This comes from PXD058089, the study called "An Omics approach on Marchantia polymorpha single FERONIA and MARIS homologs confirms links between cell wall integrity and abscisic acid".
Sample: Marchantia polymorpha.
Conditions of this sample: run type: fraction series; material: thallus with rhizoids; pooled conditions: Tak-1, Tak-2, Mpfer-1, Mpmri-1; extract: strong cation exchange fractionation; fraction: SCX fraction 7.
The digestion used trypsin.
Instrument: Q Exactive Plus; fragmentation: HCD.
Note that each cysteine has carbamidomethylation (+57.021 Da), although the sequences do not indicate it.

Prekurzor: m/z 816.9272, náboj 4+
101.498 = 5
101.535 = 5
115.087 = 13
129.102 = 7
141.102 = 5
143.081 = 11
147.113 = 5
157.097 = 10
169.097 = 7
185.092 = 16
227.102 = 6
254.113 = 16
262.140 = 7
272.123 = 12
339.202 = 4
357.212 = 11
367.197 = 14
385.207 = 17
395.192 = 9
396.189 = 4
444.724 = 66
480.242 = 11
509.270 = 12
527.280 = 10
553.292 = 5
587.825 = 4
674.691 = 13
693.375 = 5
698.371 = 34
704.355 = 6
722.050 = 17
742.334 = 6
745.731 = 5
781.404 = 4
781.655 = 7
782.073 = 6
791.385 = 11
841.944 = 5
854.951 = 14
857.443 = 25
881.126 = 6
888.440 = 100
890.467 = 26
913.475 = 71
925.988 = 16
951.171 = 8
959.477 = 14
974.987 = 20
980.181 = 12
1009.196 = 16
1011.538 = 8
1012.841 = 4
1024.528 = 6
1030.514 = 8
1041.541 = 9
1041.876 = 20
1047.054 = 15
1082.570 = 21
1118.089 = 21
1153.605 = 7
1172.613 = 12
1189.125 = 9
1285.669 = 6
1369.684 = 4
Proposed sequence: AAPSSLPAPEPAKVPEREPPAAAAAPSSQQVDK
Posterior probability: 99%
Calculated mass: 3263.6786 Da
Precursor error: +0.3 ppm
Backbone bonds with an ion: 20 of 32
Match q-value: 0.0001
Protein's organism: Marchantia polymorpha
Precursor neutral mass: 3263.680 Da
Order not shown by the fragments: P9-E10, P11-K13, P15-P20, S28-V31
Peak identities:
| m/z | ion |
|---|---|
| 147.113 | y1 |
| 262.140 | y2 |
| 704.355 | y6 |
| 791.385 | y7 |
| 888.440 | y8 |
| 444.724 | y8++ |
| 959.477 | y9 |
| 480.242 | y9++ |
| 1030.514 | y10 |
| 974.987 | y19++ |
| 1024.528 | y20++ |
| 782.073 | y23+++ |
| 1285.669 | y25++ |
| 857.443 | y25+++ |
| 881.126 | y26+++ |
| 913.475 | y27+++ |
| 951.171 | y28+++ |
| 980.181 | y29+++ |
| 1009.196 | y30+++ |
| 1041.541 | y31+++ |
| 781.404 | y31++++ |
| 143.081 | b2 |
| 527.280 | b6 |
| 1011.538 | b20++ |
| 674.691 | b20+++ |
| 1047.054 | b21++ |
| 698.371 | b21+++ |
| 1082.570 | b22++ |
| 722.050 | b22+++ |
| 1118.089 | b23++ |
| 745.731 | b23+++ |
| 1153.605 | b24++ |
| 1189.125 | b25++ |
| 129.102 | y1-H2O |
| 396.189 | b5-H2O |
| 509.270 | b6-H2O |
| 115.087 | a2 |
| 141.102 | internal-AP-CO |
| 157.097 | internal-PS-CO |
| 169.097 | internal-AP |
| 185.092 | internal-PS |
| 227.102 | internal-PE |
| 254.113 | internal-PSS-H2O |
| 272.123 | internal-PSS |
| 385.207 | internal-PSSL |
| 395.192 | internal-PAPE |
| 781.655 | y31++++ isotope |
| 1041.876 | y31+++ isotope |